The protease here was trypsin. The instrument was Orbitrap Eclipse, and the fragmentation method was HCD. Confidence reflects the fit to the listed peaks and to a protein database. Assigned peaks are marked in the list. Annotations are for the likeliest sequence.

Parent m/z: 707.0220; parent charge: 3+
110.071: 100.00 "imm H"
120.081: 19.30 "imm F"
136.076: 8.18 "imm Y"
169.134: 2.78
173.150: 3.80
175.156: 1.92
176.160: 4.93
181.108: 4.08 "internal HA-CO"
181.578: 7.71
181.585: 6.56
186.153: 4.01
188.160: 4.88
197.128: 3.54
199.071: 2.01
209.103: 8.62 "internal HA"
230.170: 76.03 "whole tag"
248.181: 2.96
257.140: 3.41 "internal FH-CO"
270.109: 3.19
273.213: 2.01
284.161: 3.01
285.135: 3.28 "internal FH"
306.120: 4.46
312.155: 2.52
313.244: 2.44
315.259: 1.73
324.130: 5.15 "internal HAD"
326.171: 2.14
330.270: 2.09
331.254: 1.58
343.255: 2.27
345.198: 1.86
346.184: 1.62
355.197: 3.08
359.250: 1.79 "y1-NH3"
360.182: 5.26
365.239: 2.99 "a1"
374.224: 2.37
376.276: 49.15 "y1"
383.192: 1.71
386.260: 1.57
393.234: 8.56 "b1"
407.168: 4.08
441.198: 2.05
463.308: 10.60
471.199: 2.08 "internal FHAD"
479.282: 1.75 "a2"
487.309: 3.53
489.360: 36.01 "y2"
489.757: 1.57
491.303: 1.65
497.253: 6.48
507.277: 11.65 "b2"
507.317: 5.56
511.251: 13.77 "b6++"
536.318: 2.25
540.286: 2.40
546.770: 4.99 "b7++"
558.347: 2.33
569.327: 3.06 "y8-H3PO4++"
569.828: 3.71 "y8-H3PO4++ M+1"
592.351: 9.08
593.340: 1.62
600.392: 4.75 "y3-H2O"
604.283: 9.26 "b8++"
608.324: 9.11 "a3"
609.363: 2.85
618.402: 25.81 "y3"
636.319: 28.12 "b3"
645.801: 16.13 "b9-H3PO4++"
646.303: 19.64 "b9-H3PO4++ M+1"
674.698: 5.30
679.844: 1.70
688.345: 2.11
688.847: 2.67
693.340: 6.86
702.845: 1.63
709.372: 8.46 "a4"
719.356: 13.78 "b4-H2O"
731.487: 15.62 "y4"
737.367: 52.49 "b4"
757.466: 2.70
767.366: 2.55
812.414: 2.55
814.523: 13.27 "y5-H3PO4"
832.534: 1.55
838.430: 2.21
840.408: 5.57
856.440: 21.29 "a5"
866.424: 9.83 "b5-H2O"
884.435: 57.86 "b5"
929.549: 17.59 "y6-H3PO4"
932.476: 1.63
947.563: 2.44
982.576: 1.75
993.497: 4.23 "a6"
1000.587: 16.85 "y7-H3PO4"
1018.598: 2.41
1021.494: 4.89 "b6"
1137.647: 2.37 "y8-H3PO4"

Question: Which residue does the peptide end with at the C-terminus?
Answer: The residue is lysine (K).

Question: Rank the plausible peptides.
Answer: (+229.16)-YNETFHADT(+79.97)LELK(+229.16) (confident, 99%)

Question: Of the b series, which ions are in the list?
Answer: b1, b2, b3, b4, b5, b6, b7 and b8.

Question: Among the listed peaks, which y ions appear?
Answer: y1, y2, y3 and y4.